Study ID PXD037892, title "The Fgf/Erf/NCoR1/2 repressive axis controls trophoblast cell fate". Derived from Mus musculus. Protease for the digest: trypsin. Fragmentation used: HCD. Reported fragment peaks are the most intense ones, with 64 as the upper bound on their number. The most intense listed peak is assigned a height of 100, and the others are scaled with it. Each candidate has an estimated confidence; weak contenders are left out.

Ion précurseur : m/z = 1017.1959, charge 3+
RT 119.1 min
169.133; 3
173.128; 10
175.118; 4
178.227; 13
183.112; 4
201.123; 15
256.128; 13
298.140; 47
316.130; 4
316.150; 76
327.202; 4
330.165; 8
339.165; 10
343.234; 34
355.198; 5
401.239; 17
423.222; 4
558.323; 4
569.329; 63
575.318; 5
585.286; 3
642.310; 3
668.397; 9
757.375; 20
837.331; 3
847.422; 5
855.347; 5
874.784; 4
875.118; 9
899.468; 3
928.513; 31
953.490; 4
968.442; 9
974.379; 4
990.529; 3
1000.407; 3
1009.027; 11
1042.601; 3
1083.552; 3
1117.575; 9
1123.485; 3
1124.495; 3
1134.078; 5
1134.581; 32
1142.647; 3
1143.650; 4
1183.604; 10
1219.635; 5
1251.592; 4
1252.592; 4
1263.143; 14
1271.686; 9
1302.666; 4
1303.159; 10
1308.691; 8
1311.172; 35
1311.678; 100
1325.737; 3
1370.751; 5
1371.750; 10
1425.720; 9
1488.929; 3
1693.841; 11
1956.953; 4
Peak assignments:
- 343.234: y3
- 569.329: y5
- 668.397: y6
- 928.513: y8
- 1142.647: y10
- 1271.686: y11
- 1370.751: y12
- 990.529: y17²⁺
- 1083.552: y19²⁺
- 1134.078: y20²⁺
- 1183.604: y21²⁺
- 1311.172: y24²⁺
- 201.123: b2
- 316.150: b3
- 1302.666: y24-NH3²⁺
- 183.112: b2-H2O
- 298.140: b3-H2O
- 173.128: a2
- 256.128: PSA internal
- 330.165: TDL internal
- 355.198: PSAV internal
- 423.222: VPEP internal
- 1143.650: y10 13C
- 1303.159: y24-NH3²⁺ 13C
- 1311.678: y24²⁺ 13C
Candidate: VTDLPSAVTADQESHKVETLPYVPEPVK
Estimated confidence: confident, 99%
Formula: C136H217N33O46
Error: +0.1 ppm
Intensity explained: 65%
Backbone bonds with an ion: 14 of 27
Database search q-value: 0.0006
Protein match: Protein ELYS (Ahctf1, Q8CJF7)
Organism: Mus musculus
Measured neutral mass: 3048.566 Da